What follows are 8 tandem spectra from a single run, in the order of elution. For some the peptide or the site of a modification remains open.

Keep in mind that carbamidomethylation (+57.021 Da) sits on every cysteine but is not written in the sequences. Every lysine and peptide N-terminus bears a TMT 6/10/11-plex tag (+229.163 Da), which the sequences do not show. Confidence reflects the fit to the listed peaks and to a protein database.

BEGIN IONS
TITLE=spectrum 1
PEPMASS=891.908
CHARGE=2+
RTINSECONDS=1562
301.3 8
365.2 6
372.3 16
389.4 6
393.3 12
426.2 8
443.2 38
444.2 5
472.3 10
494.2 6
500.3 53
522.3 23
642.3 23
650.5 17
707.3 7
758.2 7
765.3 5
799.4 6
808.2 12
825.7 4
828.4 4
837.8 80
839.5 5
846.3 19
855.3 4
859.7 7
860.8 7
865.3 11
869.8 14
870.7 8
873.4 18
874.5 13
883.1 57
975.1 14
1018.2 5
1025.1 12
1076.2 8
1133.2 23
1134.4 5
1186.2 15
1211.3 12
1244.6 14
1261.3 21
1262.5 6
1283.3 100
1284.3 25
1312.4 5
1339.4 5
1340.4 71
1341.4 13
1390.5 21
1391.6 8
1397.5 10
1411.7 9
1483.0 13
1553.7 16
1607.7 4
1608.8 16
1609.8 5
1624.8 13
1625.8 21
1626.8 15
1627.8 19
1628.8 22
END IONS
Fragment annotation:
y4: 443.2
y6 +WQ[Deamidated]: 758.2
y8 +GC: 975.1
y10 +GT: 1133.2
y11 +Q: 1261.3
y12 +E: 1390.5
b1 +Y: 393.3
b2 +E: 522.3
b3 +Q: 650.5
b4 +G: 707.3
b5 +T: 808.2
b6 +G: 865.3
b8 +CW: 1211.3
b9 +Q[Deamidated]: 1340.4
b10 +G: 1397.5
b12 +PN: 1608.8
y4-NH3: 426.2
a1: 365.2
a2: 494.2
a9: 1312.4
precursor-H2O++: 883.1
y4 iso1: 444.2
y10 iso1: 1134.4
y11 iso1: 1262.5
b9 iso1: 1341.4
y12 iso1: 1391.6
b12 iso1: 1609.8
Likeliest peptide: YEQGTGCWQ[Deamidated]GPNR (85%); alternatively YEQGTGCWQGPN[Deamidated]R (10%)

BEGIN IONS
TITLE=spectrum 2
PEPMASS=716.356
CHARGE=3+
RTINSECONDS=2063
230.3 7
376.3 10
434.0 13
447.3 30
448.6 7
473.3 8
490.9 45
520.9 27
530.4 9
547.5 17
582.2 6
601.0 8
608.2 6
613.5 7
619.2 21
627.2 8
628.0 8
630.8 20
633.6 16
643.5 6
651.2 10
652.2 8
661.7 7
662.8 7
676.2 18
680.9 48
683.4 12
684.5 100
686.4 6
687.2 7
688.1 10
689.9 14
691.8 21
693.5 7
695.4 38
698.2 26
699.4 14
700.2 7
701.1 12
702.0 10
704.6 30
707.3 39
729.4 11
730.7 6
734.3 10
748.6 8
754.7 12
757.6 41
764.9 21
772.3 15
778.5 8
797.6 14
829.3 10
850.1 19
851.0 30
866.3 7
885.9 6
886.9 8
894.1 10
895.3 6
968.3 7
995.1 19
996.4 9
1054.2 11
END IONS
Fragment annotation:
y1 +K: 376.3
y3 +EN: 619.2
y4 +N[Deamidated]: 734.3
y6 +CC: 1054.2
b5: 729.4
b6++ +H: 434.0
b7++ +N: 490.9
b8++ +L: 547.5
b9++ +C: 627.2
b10++ +C: 707.3
b11++ +N[Deamidated]: 764.9
b12++ +E: 829.3
y2-NH3: 473.3
Likeliest peptide: AVETVHNLCCN[Deamidated]ENK (99%)

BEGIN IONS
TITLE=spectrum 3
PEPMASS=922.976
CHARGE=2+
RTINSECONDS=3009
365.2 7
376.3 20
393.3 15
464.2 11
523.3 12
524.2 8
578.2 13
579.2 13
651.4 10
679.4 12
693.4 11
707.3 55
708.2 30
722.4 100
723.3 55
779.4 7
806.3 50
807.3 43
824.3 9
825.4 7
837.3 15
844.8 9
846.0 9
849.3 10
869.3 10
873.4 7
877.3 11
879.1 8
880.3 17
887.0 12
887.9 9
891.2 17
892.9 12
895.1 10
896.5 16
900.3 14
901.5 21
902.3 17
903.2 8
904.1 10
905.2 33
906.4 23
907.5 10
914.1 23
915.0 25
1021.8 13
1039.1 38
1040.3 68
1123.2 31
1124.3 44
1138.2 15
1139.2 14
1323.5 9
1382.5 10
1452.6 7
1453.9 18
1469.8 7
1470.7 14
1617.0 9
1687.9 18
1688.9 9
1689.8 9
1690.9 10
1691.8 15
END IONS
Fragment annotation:
y1 +K: 376.3
y2 +F: 523.3
y4 +GA: 651.4
y5 +A: 722.4
y6 +D: 837.3
y8 +N[Deamidated]S: 1039.1
b1 +Y: 393.3
b2 +A: 464.2
b3 +N: 578.2
b4 +E: 707.3
b5 +V: 806.3
b8 +N[Deamidated]SD: 1123.2
b12: 1469.8
a1: 365.2
a4: 679.4
precursor-H2O++: 914.1
b4 iso1: 708.2
y5 iso1: 723.3
Likeliest peptide: YANEVN[Deamidated]SDAGAFK (90%)

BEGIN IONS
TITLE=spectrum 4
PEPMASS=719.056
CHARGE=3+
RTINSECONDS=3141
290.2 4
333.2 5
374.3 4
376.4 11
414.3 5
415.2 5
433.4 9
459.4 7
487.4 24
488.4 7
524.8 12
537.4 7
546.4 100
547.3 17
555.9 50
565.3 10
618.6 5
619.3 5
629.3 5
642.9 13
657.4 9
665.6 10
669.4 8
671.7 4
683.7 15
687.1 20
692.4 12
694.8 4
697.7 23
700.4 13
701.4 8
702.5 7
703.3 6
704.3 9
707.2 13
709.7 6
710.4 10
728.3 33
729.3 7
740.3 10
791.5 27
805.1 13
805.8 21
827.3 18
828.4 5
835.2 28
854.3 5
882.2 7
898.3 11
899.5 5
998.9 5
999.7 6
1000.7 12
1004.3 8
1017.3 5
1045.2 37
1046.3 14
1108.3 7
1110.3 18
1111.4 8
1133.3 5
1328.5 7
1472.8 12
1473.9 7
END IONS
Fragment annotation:
y1 +K: 376.4
y2 +G: 433.4
y3 +P[Oxidation]: 546.4
y5 +GH: 740.3
y6 +S: 827.3
y9++ +P[Oxidation]GI: 555.9
y15++: 835.2
b2 +SG: 374.3
b3 +L: 487.4
b5 +P[Oxidation]G: 657.4
b6 +A: 728.3
b8 +P[Oxidation]G: 898.3
b9 +F: 1045.2
b12 +P[Oxidation]GI: 1328.5
b14 +SG: 1472.8
b15++ +H: 805.8
y2-H2O: 415.2
b6-H2O: 710.4
a3: 459.4
a6: 700.4
b3 iso1: 488.4
y3 iso1: 547.3
b6 iso1: 729.3
y6 iso1: 828.4
b8 iso1: 899.5
b9 iso1: 1046.3
b14 iso1: 1473.9
Likeliest peptide: SGLP[Oxidation]GAP[Oxidation]GFP[Oxidation]GISGHP[Oxidation]GK (70%); alternatively something else (30%)

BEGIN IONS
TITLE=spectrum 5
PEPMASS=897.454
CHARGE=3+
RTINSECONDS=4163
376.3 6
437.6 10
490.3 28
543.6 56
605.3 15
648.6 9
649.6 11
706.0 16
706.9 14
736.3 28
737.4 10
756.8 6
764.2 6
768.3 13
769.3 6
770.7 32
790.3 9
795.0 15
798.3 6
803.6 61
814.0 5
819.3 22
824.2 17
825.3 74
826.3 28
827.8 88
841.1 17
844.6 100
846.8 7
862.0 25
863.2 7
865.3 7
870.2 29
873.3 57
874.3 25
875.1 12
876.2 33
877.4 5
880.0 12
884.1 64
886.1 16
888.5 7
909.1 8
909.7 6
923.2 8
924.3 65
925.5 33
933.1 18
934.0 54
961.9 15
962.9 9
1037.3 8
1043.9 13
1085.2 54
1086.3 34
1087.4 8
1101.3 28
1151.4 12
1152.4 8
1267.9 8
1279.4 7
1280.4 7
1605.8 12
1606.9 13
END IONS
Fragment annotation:
y1 +K: 376.3
y2 +N: 490.3
y3 +N[Deamidated]: 605.3
y4 +Y: 768.3
y5 +G: 825.3
y6 +V: 924.3
y7 +I: 1037.3
y8 +N: 1151.4
y12: 1605.8
y12++: 803.6
y14++ +PD: 909.7
b4: 736.3
b5 +H: 873.3
b5++: 437.6
b7 +PD: 1085.2
b7++: 543.6
b9++ +PN: 648.6
b10++ +N: 706.0
b11++ +E: 770.7
b12++ +N: 827.8
b13++ +I: 884.1
b15++ +VG: 961.9
b16++ +Y: 1043.9
b17++ +N[Deamidated]: 1101.3
b9-NH3: 1279.4
b4 iso1: 737.4
y4 iso1: 769.3
y5 iso1: 826.3
b5 iso1: 874.3
y6 iso1: 925.5
b7 iso1: 1086.3
y8 iso1: 1152.4
y12 iso1: 1606.9
Likeliest peptide: YLTEHPDPNNENIVGYN[Deamidated]NK (98%)

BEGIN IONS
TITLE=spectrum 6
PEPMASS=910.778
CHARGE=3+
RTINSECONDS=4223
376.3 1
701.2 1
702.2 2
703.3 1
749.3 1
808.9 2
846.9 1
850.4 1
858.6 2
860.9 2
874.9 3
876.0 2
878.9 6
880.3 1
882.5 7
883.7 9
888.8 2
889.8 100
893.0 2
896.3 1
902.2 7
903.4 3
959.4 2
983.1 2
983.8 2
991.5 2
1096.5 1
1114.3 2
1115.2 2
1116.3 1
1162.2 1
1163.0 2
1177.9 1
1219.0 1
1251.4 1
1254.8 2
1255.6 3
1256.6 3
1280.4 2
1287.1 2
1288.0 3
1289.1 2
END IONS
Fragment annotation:
y12-H2O++: 889.8
Likeliest peptide: LMCDNAM[Oxidation]TYNRPDTVYYK picked at isotope +1 (30%); alternatively LM[Oxidation]CDNAMTYNRPDTVYYK picked at isotope +1 (15%); alternatively something else (55%)

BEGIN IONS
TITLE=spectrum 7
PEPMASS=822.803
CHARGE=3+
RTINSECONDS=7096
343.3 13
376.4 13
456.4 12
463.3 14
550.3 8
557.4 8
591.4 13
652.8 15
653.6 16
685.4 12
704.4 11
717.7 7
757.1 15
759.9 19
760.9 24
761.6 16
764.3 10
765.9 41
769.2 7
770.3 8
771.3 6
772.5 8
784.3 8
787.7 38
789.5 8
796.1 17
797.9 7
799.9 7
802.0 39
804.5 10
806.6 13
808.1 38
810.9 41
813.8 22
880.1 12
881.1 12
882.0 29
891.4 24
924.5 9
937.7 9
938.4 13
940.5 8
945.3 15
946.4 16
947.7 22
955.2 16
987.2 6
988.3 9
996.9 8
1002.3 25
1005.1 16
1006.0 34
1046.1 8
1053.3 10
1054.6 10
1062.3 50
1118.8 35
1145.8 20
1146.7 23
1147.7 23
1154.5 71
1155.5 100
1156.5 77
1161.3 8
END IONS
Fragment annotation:
y1 +K: 376.4
y2 +S: 463.3
y3 +Q: 591.4
y4 +L: 704.4
y6 +EN: 947.7
y7++ +K: 652.8
y8++ +E: 717.7
y9++ +S: 760.9
y11++ +ME: 891.4
y12++ +Q: 955.2
y13++ +T: 1006.0
y14++ +L: 1062.3
b1 +L: 343.3
b2 +L: 456.4
b3 +T: 557.4
b4 +Q: 685.4
b6 +ME: 945.3
b9++ +SEK: 759.9
b12++ +ENL: 938.4
b13++ +Q: 1002.3
Likeliest peptide: LLTQMESEKENLQSK picked at isotope +1 (95%)

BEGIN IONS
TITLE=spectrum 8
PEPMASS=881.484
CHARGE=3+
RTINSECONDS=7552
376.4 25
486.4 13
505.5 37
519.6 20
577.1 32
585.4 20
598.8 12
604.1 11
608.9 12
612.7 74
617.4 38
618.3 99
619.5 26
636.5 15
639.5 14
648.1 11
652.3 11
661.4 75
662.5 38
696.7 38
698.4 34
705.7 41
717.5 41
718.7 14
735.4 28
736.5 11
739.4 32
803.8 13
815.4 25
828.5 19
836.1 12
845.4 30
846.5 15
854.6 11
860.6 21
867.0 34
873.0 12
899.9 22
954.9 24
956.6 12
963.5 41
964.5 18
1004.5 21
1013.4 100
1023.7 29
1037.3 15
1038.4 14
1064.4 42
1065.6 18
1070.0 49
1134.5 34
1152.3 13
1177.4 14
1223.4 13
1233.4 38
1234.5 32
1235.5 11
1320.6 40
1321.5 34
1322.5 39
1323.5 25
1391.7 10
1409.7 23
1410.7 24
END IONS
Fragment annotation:
y1 +K: 376.4
y2 +E: 505.5
y3 +I: 618.3
y4 +V: 717.5
y5 +Q: 845.4
y8 +PYQ: 1233.4
y8++: 617.4
y9 +S: 1320.6
y13++: 860.6
b4: 636.5
b5 +V: 735.4
b8++ +MGN[Deamidated]: 519.6
b10 +NA: 1223.4
b10++: 612.7
b11 +V: 1322.5
b12 +S: 1409.7
b12++: 705.7
b15++ +PYQ: 899.9
b16++ +Q: 963.5
b17++ +V: 1013.4
b18++ +I: 1070.0
y5-NH3: 828.5
b12-H2O: 1391.7
b19++ or b9-H2O: 1134.5
y3 iso1: 619.5
b5 iso1: 736.5
y5 iso1: 846.5
y8 iso1: 1234.5
y9 iso1: 1321.5
b11 iso1: 1323.5
b12 iso1: 1410.7
Likeliest peptide: LGHVVMGN[Deamidated]NAVSPYQQVIEK (60%); alternatively LGHVVMGNN[Deamidated]AVSPYQQVIEK (35%)

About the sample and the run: The sample is from Homo sapiens. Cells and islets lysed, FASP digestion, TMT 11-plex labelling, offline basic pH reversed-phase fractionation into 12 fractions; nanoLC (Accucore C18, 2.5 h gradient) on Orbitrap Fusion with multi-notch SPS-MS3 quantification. Recorded for this sample: run type: fraction series; material: hiPSC-derived pancreatic endocrine cells and adult pancreatic islets (mixed in TMT pool); extract: basic pH reversed-phase peptide fraction. Protease used: trypsin. MS/MS on Orbitrap Fusion, fragmentation by CID. Low-resolution MS/MS; allow 0.5 m/z on fragment masses.